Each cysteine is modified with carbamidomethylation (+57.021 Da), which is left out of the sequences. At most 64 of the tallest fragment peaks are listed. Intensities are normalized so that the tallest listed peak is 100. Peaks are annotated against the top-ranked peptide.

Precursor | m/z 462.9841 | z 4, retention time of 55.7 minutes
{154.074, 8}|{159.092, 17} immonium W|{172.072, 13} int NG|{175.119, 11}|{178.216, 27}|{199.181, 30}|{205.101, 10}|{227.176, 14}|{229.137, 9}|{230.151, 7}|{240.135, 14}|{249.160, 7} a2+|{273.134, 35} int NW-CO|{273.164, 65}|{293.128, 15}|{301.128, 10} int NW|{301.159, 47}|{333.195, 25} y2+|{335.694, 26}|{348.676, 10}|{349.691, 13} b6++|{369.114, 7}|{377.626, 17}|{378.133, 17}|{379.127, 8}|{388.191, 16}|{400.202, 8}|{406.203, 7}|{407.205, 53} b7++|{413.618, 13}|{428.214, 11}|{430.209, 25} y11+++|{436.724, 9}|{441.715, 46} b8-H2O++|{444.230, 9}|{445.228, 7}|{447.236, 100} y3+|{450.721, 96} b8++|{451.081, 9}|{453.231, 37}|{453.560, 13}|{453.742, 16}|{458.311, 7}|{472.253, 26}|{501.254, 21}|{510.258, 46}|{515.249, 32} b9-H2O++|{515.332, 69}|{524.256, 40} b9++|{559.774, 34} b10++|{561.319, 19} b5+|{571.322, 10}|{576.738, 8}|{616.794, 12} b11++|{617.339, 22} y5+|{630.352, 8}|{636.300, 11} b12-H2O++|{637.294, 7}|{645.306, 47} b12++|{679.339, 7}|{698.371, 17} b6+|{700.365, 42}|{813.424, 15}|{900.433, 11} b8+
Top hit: YLRGAHDSFANGINWK
How sure: firm
Mods: none; Molecular formula: C84H121N25O23; Intensity explained: 47%; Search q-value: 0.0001; Taxon: Macaca mulatta

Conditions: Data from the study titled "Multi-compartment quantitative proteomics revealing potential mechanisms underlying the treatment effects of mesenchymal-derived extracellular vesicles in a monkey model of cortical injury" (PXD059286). Material from Macaca mulatta was analysed. Recorded for this sample: material: depleted plasma; health: cortical injury of primary motor cortex; time: 14 days after injury (before second infusion). Protein digestion was performed with trypsin. Fragmentation: HCD; instrument: Orbitrap Fusion Lumos.